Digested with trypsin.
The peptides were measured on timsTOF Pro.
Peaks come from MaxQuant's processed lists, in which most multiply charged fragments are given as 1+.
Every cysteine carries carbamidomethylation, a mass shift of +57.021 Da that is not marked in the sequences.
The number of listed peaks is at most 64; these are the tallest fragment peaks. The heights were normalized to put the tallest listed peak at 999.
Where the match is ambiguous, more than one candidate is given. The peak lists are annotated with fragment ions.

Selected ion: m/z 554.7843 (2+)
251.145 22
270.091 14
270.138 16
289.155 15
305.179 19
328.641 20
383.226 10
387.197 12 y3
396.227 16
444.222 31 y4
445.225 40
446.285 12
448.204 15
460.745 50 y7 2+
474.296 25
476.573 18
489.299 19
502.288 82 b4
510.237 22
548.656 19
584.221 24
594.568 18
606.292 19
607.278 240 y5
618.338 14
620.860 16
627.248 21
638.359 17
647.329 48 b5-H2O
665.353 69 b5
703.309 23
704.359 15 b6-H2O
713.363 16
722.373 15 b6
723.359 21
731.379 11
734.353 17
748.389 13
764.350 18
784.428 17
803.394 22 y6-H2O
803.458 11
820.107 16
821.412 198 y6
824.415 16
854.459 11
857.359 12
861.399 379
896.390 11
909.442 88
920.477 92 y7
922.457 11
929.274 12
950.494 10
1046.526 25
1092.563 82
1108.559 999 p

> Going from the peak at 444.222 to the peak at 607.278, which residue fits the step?
Delta = 163.056; match: tyrosine (Y) (residue mass 163.063).

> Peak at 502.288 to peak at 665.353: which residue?
Gap of 163.065 observed, consistent with residue mass 163.063 for tyrosine (Y).

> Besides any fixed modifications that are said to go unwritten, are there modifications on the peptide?
Yes, this peptide has hydroxyisobutyrylation on K4.

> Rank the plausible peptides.
- TSVK[hydroxyisobutyryl]YGPDR, highly likely, 90%

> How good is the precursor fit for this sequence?
Theoretical m/z 554.7853; mass error -1.8 ppm.